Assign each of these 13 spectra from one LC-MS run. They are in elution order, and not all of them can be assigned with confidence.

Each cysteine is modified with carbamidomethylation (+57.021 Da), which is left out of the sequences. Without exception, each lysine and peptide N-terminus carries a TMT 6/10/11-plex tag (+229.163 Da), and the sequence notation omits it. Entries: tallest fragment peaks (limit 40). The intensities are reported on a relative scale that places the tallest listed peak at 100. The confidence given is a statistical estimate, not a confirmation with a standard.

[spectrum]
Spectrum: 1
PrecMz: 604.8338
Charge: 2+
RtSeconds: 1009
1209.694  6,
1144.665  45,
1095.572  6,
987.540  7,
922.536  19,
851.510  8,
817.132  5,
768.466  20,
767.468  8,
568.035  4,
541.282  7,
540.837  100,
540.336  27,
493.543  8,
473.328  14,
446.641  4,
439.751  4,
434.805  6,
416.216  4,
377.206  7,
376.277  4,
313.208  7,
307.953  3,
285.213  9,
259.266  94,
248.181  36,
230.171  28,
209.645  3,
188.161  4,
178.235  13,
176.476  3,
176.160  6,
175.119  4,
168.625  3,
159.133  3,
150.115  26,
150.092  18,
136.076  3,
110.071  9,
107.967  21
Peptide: not identified
Observed mass: 1207.653 Da

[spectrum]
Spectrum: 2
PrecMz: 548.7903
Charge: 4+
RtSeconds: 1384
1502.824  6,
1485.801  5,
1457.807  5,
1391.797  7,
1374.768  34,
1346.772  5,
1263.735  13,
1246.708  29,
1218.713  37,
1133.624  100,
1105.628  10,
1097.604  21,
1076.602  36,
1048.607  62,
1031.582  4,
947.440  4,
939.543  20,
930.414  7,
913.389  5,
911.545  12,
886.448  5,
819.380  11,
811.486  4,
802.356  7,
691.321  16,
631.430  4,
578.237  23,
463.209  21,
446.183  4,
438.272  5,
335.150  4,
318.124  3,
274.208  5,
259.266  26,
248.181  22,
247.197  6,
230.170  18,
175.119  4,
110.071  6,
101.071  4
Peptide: unidentified
Observed mass: 2191.132 Da

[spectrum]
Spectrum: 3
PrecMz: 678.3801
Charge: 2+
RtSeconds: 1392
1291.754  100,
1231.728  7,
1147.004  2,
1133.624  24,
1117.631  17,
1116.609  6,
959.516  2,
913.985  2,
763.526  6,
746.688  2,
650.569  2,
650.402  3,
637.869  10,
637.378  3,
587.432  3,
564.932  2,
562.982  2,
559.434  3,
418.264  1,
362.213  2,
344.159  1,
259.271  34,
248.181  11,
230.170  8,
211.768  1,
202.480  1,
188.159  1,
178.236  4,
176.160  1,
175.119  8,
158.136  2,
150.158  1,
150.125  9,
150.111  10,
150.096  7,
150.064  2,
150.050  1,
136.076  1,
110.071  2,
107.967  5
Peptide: none found
Observed mass: 1354.746 Da

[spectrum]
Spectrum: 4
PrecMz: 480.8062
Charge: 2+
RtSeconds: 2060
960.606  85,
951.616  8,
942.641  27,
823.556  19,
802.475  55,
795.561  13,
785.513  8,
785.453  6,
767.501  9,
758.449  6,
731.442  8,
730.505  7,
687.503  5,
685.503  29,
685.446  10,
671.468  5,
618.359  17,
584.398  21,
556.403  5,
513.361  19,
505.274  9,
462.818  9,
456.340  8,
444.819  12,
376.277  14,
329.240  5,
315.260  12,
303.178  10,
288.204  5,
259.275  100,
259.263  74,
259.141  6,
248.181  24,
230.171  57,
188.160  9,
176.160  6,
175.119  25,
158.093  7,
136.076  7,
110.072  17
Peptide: LIGATTR (good)
PTMs: only the fixed ones
Elemental formula: C39[13C]4H78N11[15N]O12
Monoisotopic mass: 959.5967 Da
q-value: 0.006
From protein: Lon protease 2 (lon2, P42425)
Taxon: Bacillus subtilis
Observed mass: 959.598 Da
Order not fixed by the main ion series: none
Ion assignments: 175.12 = y1+, 505.27 = y5+, 618.36 = y6+, 456.34 = b2+, 513.36 = b3+, 584.40 = b4+, 685.45 = b5+, 158.09 = y1-NH3+, 259.14 = y2-NH3+, 315.26 = a1+, 556.40 = a4+, 960.61 = p+, 230.17 = cleaved tag

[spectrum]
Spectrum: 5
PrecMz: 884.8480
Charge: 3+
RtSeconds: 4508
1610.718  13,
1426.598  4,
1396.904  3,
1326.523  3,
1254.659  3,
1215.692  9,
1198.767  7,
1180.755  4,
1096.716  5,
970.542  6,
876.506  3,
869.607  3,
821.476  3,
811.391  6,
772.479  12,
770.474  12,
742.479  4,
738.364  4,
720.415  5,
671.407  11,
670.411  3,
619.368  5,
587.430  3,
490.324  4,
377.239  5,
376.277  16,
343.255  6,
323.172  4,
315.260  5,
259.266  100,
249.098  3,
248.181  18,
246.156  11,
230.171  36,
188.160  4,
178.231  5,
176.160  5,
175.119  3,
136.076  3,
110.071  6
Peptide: no reliable match
Observed mass: 2651.522 Da

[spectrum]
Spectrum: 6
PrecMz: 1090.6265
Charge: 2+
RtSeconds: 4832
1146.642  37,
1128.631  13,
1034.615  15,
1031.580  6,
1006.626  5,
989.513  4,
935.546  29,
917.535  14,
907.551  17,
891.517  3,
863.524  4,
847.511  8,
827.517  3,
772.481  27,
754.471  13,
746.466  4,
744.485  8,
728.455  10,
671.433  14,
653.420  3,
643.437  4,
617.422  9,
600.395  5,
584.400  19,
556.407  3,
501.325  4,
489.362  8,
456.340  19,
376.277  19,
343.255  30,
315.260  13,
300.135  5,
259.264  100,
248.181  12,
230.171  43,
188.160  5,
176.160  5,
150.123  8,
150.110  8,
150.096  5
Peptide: no confident match
Observed mass: 2179.238 Da

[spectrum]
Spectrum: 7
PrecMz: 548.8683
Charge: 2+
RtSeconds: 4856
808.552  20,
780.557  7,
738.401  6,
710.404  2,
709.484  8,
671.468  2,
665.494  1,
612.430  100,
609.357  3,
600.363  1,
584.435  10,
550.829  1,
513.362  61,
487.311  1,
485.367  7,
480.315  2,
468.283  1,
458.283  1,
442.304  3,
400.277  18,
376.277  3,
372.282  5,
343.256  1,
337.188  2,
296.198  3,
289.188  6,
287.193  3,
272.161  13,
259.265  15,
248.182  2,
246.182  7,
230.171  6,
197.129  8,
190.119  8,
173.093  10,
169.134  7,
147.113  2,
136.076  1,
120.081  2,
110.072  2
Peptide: none found
Observed mass: 1095.722 Da

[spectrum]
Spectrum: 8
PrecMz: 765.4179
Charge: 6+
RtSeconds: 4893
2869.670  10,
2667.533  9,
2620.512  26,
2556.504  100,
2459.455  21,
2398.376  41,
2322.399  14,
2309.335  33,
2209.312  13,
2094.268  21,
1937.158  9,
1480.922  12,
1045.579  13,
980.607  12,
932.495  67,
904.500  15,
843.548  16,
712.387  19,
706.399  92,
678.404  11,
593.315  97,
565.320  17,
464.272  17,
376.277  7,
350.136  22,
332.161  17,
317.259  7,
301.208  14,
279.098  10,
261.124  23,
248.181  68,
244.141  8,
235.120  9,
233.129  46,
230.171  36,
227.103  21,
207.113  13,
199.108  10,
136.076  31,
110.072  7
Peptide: unassigned
Observed mass: 4586.464 Da

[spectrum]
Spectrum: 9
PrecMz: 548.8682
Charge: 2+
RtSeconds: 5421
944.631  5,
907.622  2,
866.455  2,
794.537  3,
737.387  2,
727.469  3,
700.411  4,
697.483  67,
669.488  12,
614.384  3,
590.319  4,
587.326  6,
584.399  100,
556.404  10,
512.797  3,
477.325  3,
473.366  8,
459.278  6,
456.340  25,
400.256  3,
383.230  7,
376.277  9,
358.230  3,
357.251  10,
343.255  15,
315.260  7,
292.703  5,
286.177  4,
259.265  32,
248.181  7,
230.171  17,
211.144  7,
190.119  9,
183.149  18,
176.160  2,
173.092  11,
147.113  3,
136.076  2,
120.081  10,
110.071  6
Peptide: none found
Observed mass: 1095.722 Da

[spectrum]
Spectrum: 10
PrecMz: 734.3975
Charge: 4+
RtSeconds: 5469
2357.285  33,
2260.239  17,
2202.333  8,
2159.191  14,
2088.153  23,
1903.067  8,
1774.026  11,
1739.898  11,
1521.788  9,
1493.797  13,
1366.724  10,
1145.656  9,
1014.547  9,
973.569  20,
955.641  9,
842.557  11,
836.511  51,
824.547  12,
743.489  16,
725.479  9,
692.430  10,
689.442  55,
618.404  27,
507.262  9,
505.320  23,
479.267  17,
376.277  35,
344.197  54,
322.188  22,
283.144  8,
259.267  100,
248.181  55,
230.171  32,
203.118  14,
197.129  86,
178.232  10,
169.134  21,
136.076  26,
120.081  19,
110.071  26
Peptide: no reliable match
Observed mass: 2933.561 Da

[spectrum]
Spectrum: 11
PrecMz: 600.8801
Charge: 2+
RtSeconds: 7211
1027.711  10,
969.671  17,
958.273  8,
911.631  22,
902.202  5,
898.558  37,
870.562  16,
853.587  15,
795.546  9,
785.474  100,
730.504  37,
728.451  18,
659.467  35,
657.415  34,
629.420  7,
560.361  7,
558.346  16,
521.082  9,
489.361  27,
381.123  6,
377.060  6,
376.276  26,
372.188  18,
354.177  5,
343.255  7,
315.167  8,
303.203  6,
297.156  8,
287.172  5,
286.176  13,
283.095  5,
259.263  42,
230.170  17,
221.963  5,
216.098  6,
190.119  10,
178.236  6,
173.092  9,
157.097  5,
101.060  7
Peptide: unassigned
Observed mass: 1199.746 Da

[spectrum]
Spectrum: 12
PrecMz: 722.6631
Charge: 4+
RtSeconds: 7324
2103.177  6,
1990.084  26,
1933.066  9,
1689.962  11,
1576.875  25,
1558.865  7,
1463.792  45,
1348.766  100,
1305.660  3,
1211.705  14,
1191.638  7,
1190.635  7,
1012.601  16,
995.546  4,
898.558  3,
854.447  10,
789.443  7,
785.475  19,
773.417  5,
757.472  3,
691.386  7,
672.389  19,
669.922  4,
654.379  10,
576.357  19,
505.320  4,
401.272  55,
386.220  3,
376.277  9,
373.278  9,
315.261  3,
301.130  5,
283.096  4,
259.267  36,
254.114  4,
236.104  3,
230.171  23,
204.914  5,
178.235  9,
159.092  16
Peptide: unassigned
Observed mass: 2886.623 Da

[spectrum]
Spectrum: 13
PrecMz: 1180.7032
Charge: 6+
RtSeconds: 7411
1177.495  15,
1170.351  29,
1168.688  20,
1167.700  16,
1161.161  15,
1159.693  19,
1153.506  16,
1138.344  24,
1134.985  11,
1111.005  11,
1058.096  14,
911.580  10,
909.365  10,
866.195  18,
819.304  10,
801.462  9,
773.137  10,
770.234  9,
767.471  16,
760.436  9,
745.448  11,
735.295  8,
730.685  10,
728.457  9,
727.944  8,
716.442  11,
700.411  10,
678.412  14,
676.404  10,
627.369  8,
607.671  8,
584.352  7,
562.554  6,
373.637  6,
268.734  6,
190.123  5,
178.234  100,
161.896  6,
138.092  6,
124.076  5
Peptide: no confident match
Observed mass: 7078.176 Da

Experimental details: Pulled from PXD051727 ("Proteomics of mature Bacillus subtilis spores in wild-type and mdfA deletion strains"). The sample under study is from Bacillus subtilis PY79. Sample conditions: strain: PY79; material: mature spores; extract: high pH reversed-phase peptide fraction; fraction: 6. Enzyme: trypsin. Source instrument: Orbitrap Fusion.